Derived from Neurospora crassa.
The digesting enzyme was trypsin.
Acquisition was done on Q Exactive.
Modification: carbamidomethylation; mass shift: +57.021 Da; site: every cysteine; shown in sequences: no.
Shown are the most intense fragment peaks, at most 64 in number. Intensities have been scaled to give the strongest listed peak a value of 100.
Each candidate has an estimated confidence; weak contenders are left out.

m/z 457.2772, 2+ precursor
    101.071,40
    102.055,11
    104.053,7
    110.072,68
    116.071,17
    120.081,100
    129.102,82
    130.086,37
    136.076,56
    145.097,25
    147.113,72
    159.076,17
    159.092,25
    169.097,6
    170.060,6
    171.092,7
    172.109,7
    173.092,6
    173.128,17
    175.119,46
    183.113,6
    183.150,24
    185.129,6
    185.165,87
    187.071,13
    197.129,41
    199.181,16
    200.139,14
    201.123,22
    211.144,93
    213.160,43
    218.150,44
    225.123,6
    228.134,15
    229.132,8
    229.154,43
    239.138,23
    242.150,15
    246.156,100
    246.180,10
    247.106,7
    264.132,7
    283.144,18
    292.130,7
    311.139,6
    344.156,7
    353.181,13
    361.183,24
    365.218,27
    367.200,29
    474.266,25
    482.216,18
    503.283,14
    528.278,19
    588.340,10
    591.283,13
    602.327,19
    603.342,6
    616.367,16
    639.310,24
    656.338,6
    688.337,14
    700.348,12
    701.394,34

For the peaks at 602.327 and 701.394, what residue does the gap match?
gap=99.067; residue=valine (V); residue mass=99.068

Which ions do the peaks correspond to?
| m/z | ion |
|---|---|
| 175.119 | y(1) |
| 361.183 | y(3) |
| 474.266 | y(4) |
| 602.327 | y(6) |
| 701.394 | y(7) |
| 213.160 | b(2) |
| 344.156 | y(3)-NH3 |
| 528.278 | y(5)-NH3 |
| 185.165 | a(2) |
| 102.055 | E immonium |

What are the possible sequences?
LVVGALEGR, 95%

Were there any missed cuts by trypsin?
No missed cleavages.

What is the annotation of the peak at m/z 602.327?
The ion observed at m/z 602.327 is y(6). It represents the last 6 residues (GALEGR), charge 1+.